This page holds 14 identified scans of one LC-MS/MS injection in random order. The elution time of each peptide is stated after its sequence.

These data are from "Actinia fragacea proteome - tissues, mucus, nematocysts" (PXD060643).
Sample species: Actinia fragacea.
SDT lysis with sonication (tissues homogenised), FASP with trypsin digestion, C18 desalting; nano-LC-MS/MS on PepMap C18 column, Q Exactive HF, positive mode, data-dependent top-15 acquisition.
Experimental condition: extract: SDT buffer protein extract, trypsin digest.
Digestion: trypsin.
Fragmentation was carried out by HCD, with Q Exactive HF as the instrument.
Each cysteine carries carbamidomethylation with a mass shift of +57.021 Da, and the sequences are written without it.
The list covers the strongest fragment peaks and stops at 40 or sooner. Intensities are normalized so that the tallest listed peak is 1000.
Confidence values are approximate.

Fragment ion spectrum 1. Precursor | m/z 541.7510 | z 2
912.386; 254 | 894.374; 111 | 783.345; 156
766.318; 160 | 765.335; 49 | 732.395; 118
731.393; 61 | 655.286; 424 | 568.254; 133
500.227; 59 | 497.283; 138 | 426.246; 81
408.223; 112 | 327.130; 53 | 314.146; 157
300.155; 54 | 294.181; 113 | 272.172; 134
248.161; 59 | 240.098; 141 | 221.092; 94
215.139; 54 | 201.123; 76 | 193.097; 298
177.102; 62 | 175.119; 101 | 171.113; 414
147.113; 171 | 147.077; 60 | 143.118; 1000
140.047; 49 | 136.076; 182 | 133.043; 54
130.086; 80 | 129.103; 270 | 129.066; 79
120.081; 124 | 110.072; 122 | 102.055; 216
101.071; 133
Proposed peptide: GLEQSCNFK, high
Ions assigned:
101.07	imm(Q)
102.06	imm(E)
120.08	imm(F)
129.10	y1-H2O
130.09	y1-NH3
133.04	imm(C(cam))
143.12	a2
147.11	y1
171.11	b2
294.18	y2
300.16	b3
408.22	y3
568.25	y4
655.29	y5
765.34	y6-H2O
766.32	y6-NH3
783.35	y6
894.37	y7-H2O
912.39	y7
Recorded at 19.8 min

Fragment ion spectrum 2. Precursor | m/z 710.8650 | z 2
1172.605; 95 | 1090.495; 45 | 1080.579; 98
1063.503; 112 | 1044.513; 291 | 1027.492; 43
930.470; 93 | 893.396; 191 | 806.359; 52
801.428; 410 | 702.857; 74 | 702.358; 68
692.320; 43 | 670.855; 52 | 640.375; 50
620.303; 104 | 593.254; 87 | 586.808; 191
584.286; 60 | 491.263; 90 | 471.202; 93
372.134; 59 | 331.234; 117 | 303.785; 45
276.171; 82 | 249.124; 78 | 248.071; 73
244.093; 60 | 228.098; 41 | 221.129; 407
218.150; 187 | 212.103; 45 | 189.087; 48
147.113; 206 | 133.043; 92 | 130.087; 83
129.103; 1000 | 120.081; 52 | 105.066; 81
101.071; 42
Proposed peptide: TFKNEPNCVIAK, high
Ions assigned:
120.08	imm(F)
129.10	y1-H2O
130.09	y1-NH3
133.04	imm(C(cam))
147.11	y1
212.10	int PN
218.15	y2
221.13	a2
244.09	int NE
249.12	b2
276.17	int FK
331.23	y3
372.13	int PNC
471.20	int PNCV
491.26	b4
584.29	int PNCVI
586.81	y10^2+
620.30	b5
702.36	parent-NH3^2+
702.86	parent-NH3^2+ isotope
801.43	y7
930.47	y8
1027.49	y9-NH3
1044.51	y9
1090.50	b9
1172.61	y10
Recorded at 19.2 min

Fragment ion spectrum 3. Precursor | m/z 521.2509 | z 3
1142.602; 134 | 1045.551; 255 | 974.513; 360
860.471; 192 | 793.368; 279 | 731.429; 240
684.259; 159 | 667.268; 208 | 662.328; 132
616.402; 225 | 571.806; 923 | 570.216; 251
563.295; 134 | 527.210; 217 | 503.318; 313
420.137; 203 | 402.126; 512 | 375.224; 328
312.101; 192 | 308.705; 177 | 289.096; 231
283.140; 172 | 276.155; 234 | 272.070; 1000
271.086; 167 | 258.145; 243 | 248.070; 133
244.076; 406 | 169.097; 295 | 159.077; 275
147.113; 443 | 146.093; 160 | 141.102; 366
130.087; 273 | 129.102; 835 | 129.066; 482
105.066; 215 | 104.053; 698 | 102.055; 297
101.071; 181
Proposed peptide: QCMPANEDIKVEK, high
Ions assigned:
101.07	a1
102.06	imm(E)
104.05	imm(M)
129.10	y1-H2O
130.09	y1-NH3
141.10	int PA-CO
147.11	y1
169.10	int PA
258.15	y2-H2O
271.09	b2-H2O
272.07	b2-NH3
276.16	y2
283.14	int PAN
289.10	b2
308.71	y5^2+
375.22	y3
402.13	b3-H2O
420.14	b3
503.32	y4
527.21	int PANED
563.30	y10-NH3^2+
570.22	b5-H2O
571.81	y10^2+
616.40	y5
684.26	b6-H2O
731.43	y6
860.47	y7
974.51	y8
1045.55	y9
1142.60	y10
Recorded at 22.0 min

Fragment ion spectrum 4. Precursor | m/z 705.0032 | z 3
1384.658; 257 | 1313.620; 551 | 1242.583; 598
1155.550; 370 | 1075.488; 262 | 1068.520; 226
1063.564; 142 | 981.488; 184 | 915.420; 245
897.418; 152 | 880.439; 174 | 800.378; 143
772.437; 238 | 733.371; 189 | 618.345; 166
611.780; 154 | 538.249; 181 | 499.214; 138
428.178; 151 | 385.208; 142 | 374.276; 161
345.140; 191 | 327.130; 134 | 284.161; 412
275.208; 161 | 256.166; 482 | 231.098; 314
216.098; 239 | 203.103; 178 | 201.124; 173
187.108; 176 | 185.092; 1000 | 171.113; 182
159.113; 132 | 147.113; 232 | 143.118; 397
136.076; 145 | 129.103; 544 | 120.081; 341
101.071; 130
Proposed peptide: [+42.0106]-AAVTENTAASSSTFDEDVKK, high
Ions assigned:
120.08	imm(F)
129.10	y1-H2O
143.12	int AV-CO
147.11	y1
171.11	int AV
185.09	b2
201.12	int VT
203.10	int TE-CO
216.10	int NT
231.10	int TE
256.17	a3
275.21	y2
284.16	b3
327.13	int TEN-H2O
345.14	int TEN
374.28	y3
385.21	b4
618.35	y5
733.37	y6
800.38	b8
880.44	y7
915.42	y17^2+
981.49	y8
1068.52	y9
1155.55	y10
1242.58	y11
1313.62	y12
1384.66	y13
Recorded at 41.1 min

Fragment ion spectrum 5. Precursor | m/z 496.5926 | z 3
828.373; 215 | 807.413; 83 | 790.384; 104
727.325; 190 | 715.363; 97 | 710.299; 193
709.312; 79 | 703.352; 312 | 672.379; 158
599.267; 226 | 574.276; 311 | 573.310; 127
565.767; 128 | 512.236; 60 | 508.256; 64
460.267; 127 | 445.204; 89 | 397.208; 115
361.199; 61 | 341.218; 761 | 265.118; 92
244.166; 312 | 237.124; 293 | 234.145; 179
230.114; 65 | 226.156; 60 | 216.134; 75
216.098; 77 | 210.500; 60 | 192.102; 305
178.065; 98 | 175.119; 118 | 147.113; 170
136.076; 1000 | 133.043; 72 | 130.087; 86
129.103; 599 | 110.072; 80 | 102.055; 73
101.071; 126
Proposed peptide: RGFVAGDSKNDPPK, high
Ions assigned:
129.10	y1-H2O
130.09	y1-NH3
147.11	y1
226.16	y2-H2O
244.17	y2
341.22	y3
361.20	b3
445.20	int DSKN
460.27	b4
508.26	b10-NH3^2+
565.77	b11-NH3^2+
574.28	b11^2+
703.35	b7
790.38	b8
Recorded at 9.3 min

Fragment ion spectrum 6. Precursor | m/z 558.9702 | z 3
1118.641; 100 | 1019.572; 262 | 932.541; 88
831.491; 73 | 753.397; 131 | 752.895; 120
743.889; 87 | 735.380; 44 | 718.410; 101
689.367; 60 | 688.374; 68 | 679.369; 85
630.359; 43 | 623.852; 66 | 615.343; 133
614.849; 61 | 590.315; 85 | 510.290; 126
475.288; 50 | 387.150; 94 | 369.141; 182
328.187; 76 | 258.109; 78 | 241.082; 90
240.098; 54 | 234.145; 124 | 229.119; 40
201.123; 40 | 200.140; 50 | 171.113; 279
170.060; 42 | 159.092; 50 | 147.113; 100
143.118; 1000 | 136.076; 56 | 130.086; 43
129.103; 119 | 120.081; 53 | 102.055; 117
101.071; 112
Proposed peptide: GLEEQVSTLKDQLSK, high
Ions assigned:
101.07	imm(Q)
102.06	imm(E)
129.10	y1-H2O
130.09	y1-NH3
143.12	a2
147.11	y1
171.11	b2
201.12	int LS
234.15	y2
240.10	int EQ-H2O
258.11	int EQ
369.14	int EEQ-H2O
387.15	int EEQ
475.29	y4
510.29	y9^2+
590.32	y5
614.85	y11-H2O^2+
615.34	y11-NH3^2+
623.85	y11^2+
679.37	y12-H2O^2+
688.37	y12^2+
718.41	y6
743.89	y13-H2O^2+
752.90	y13^2+
753.40	y13^2+ isotope
831.49	y7
932.54	y8
1019.57	y9
1118.64	y10
Recorded at 49.9 min

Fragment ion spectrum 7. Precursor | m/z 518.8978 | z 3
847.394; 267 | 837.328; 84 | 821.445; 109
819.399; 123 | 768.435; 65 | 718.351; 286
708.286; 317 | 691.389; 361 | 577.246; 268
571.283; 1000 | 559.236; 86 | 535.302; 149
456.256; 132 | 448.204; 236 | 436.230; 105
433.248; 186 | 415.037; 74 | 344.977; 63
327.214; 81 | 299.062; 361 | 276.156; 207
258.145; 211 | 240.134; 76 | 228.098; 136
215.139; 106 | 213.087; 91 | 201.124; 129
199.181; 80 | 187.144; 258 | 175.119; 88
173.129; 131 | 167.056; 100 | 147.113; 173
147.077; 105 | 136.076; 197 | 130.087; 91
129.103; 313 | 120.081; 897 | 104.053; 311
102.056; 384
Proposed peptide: RGLEDFEMEGDEK, high
Ions assigned:
102.06	imm(E)
104.05	imm(M)
120.08	imm(F)
129.10	y1-H2O
130.09	y1-NH3
147.11	y1
258.15	y2-H2O
276.16	y2
327.21	b3
448.20	y4
456.26	b4
559.24	y5-H2O
571.28	b5
577.25	y5
708.29	y6
718.35	b6
819.40	a7
837.33	y7
847.39	b7
Recorded at 35.8 min

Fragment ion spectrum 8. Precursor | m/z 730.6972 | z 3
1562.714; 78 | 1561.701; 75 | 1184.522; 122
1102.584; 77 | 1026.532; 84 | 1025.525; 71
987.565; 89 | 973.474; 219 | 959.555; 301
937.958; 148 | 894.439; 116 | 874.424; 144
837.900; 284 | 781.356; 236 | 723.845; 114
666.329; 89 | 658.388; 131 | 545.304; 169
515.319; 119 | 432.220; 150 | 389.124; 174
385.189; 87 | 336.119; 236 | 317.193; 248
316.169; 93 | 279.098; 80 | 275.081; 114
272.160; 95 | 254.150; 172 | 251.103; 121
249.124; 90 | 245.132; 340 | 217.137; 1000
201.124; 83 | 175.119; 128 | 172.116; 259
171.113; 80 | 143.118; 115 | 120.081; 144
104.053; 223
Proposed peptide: MIASLLDDNDDSNKLLDAAR, high
Ions assigned:
104.05	imm(M)
175.12	y1
201.12	int SL
217.14	a2
245.13	b2
254.15	int IAS-H2O
272.16	int IAS
316.17	b3
317.19	y3
385.19	b4-H2O
432.22	y4
545.30	y5
658.39	y6
666.33	y12^2+
723.85	y13^2+
781.36	y14^2+
837.90	y15^2+
894.44	y16^2+
937.96	y17^2+
973.47	b9
987.57	y9
1102.58	y10
1561.70	y14
1562.71	y14 isotope
Recorded at 60.3 min

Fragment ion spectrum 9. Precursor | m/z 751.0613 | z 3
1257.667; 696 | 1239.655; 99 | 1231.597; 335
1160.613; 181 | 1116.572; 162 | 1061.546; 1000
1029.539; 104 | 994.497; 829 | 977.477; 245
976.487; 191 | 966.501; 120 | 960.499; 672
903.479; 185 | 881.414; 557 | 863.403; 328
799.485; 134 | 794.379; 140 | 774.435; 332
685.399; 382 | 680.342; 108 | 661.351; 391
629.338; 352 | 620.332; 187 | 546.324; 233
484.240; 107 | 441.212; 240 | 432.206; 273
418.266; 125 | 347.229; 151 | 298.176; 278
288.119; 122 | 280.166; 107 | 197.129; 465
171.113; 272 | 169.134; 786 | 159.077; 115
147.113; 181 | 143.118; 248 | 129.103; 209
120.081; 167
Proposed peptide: KFQEFNSLPVTGELDQATVK, high
Ions assigned:
120.08	imm(F)
129.10	y1-H2O
147.11	y1
159.08	int TG
169.13	int PV-CO
197.13	int PV
280.17	int SLP-H2O
288.12	int TGE
298.18	int SLP
347.23	y3
418.27	y4
432.21	b7-H2O^2+
441.21	b7^2+
484.24	int PVTGE
546.32	y5
620.33	y12-H2O^2+
629.34	y12^2+
661.35	y6
680.34	b5
774.44	y7
794.38	b6
863.40	b7-H2O
881.41	b7
903.48	y8
960.50	y9
966.50	a8
976.49	b8-H2O
977.48	b8-NH3
994.50	b8
1061.55	y10
1160.61	y11
1239.66	y12-H2O
1257.67	y12
Recorded at 55.1 min

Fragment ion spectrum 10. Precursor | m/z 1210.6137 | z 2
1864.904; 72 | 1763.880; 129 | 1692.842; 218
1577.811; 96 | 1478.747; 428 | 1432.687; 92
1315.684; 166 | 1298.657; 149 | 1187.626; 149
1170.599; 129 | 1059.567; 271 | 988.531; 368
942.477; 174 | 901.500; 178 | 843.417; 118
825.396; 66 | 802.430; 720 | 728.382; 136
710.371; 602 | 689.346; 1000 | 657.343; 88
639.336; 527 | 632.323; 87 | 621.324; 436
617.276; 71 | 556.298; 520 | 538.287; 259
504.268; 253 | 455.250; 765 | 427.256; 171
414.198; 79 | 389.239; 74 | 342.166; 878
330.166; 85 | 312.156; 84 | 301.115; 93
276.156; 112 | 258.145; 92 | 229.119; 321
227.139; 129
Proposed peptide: [+42.0106]-ALDLTTADVYQQASVIGQDIEK, high
Ions assigned:
227.14	b2
229.12	int LD
258.15	y2-H2O
276.16	y2
301.12	int GQD
312.16	int DLT-H2O
330.17	int DLT
342.17	b3
389.24	y3
414.20	int IGQD
427.26	a4
455.25	b4
504.27	y4
538.29	b5-H2O
556.30	b5
632.32	y5
639.34	b6-H2O
657.34	b6
689.35	y6
710.37	b7-H2O
728.38	b7
802.43	y7
825.40	b8-H2O
843.42	b8
901.50	y8
942.48	b9
988.53	y9
1059.57	y10
1170.60	y11-NH3
1187.63	y11
1298.66	y12-NH3
1315.68	y12
1432.69	b13
1478.75	y13
1577.81	y14
1692.84	y15
1763.88	y16
Recorded at 76.8 min

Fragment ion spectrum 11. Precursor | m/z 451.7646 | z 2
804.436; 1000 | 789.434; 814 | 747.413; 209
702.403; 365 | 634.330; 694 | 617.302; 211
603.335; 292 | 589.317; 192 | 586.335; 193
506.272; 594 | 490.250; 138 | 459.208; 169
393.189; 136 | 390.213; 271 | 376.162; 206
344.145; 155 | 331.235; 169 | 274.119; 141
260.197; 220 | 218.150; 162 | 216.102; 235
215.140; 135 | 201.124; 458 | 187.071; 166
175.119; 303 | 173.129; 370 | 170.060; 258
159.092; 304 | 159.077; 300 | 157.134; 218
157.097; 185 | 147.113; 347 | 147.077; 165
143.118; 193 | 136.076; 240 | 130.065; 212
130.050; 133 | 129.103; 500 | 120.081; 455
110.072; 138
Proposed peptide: ISLEELAK, high
Ions assigned:
129.10	y1-H2O
147.11	y1
173.13	a2
201.12	b2
218.15	y2
331.24	y3
459.21	int SLEE
589.32	y5
702.40	y6
789.43	y7
Recorded at 43.4 min

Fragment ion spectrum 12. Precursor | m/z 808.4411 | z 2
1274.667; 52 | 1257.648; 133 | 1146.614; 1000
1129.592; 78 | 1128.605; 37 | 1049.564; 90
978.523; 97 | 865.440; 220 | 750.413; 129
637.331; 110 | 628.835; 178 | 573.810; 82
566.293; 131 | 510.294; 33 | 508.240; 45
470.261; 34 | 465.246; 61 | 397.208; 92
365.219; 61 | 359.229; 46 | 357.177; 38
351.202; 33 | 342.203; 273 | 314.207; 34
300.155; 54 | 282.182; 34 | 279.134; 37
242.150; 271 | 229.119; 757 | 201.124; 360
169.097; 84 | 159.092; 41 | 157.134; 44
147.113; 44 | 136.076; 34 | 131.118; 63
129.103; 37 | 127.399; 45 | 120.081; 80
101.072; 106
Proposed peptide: DLIQPAIDLATNGFK, high
Ions assigned:
101.07	imm(Q)
120.08	imm(F)
129.10	y1-H2O
147.11	y1
169.10	int PA
201.12	a2
229.12	b2
242.15	int IQ
282.18	int PAI
300.16	int AID
314.21	a3
342.20	b3
351.20	y3
397.21	int PAID
465.25	y4
470.26	b4
510.29	int PAIDL
566.29	y5
573.81	y11^2+
628.84	y12-H2O^2+
637.33	y6
750.41	y7
865.44	y8
978.52	y9
1049.56	y10
1128.61	y11-H2O
1129.59	y11-NH3
1146.61	y11
1257.65	y12-NH3
1274.67	y12
Recorded at 75.0 min

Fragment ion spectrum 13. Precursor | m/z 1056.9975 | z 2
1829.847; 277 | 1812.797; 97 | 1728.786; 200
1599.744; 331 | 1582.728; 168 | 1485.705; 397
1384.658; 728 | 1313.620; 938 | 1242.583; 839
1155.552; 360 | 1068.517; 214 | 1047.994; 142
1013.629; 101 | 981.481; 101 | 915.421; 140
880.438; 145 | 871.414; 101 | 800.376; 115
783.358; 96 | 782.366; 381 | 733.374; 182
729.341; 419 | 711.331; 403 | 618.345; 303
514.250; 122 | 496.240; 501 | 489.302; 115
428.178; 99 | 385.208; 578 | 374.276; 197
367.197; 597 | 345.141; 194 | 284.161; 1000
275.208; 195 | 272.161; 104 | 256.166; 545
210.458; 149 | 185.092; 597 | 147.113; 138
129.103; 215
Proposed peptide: [+42.0106]-AAVTENTAASSSTFDEDVKK, fairly high
Ions assigned:
129.10	y1-H2O
147.11	y1
185.09	b2
256.17	a3
272.16	int AVT
275.21	y2
284.16	b3
345.14	int TEN
367.20	b4-H2O
374.28	y3
385.21	b4
489.30	y4
496.24	b5-H2O
514.25	b5
618.35	y5
711.33	b7-H2O
729.34	b7
733.37	y6
782.37	b8-H2O
783.36	b8-NH3
800.38	b8
871.41	b9
880.44	y7
915.42	y17^2+
981.48	y8
1047.99	parent-H2O^2+
1068.52	y9
1155.55	y10
1242.58	y11
1313.62	y12
1384.66	y13
1485.71	y14
1582.73	y15-NH3
1599.74	y15
1728.79	y16
1812.80	y17-NH3
1829.85	y17
Recorded at 41.0 min

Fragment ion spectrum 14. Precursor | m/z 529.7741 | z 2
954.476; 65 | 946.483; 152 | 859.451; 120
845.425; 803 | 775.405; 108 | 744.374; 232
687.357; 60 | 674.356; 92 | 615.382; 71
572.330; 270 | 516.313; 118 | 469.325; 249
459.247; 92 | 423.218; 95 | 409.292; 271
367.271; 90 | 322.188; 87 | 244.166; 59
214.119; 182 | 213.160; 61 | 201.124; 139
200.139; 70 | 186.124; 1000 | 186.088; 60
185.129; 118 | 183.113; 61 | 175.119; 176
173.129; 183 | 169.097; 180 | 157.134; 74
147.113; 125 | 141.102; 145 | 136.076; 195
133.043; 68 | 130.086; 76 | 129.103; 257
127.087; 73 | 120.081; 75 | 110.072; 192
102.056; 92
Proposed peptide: NVTGDLHFR, high
Ions assigned:
110.07	imm(H)
120.08	imm(F)
173.13	int VT-CO
175.12	y1
183.11	int VT-H2O
186.12	a2
201.12	int VT
214.12	b2
322.19	y2
423.22	y7^2+
459.25	y3
572.33	y4
687.36	y5
744.37	y6
845.43	y7
Recorded at 26.4 min